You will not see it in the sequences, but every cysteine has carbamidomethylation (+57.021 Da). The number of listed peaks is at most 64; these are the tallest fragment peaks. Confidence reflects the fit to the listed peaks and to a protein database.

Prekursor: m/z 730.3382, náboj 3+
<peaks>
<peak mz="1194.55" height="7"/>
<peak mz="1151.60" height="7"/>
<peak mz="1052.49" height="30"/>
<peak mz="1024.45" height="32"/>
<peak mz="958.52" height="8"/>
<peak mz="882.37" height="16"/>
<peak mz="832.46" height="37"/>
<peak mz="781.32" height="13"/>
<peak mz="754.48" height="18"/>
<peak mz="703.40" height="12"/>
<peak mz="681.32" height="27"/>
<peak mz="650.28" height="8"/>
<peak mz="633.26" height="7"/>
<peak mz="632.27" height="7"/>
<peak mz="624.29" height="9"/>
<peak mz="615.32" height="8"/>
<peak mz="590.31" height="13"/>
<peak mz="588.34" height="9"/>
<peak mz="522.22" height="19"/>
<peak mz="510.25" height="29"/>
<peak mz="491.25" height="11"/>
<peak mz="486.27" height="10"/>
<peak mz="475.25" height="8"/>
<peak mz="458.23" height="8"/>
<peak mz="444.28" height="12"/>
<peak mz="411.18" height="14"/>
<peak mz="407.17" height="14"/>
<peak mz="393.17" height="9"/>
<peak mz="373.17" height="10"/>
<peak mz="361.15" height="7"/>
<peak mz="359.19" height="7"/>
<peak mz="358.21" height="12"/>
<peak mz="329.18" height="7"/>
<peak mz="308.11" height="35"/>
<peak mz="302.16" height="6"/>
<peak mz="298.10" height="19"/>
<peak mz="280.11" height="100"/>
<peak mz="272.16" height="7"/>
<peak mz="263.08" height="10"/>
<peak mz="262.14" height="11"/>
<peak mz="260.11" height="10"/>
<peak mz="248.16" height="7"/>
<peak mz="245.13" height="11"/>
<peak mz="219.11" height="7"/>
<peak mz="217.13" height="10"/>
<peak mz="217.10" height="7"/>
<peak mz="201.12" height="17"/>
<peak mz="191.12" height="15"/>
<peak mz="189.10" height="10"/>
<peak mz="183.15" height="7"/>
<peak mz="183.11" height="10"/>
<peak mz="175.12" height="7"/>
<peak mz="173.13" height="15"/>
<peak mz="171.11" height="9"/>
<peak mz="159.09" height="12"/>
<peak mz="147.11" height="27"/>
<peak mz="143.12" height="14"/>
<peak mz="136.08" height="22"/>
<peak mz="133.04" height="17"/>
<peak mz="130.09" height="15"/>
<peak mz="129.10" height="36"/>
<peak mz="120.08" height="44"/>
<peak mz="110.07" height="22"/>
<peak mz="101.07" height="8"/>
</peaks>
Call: HCLVNGLDDIGLTMQMEDK
How sure: 99%
Molecular formula: C90H149N25O32S3
Calculated monoisotopic mass: 2187.9963 Da
Precursor mass error: -1.6 ppm
Share of listed intensity explained: 37%
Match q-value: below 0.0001
Protein match: 3-isopropylmalate dehydratase (leu-2, Q7RZ87)
Observed mass: 2187.993 Da
Explained peaks:
ion	m/z
y1 +K	147.11
y2 +D	262.14
y4 +ME	522.22
y5 +Q	650.28
y6 +M	781.32
y7 +T	882.37
b2 +HC	298.10
b3 +L	411.18
b4 +V	510.25
b5 +N	624.29
b6 +G	681.32
b9 +LDD	1024.45
y1-H2O	129.10
y1-NH3	130.09
y3-H2O	373.17
y5-H2O	632.27
y5-NH3	633.26
b3-H2O	393.17
GLT internal	272.16
TMQ internal	361.15
imm Q	101.07
imm H	110.07
imm C(cam)	133.04

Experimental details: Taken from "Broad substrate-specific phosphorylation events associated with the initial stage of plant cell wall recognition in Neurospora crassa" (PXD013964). Biological source: Neurospora crassa. Sample details: strain: FGSC 2489; genotype: wild type; medium: Vogel's salts, pre-grown on 2% sucrose; treatment: D-galacturonic acid + L-rhamnose; dose: 1 mM each; time: 2 minute. Enzymatic digestion was performed using trypsin. The mass spectrometer used for acquisition was Q Exactive.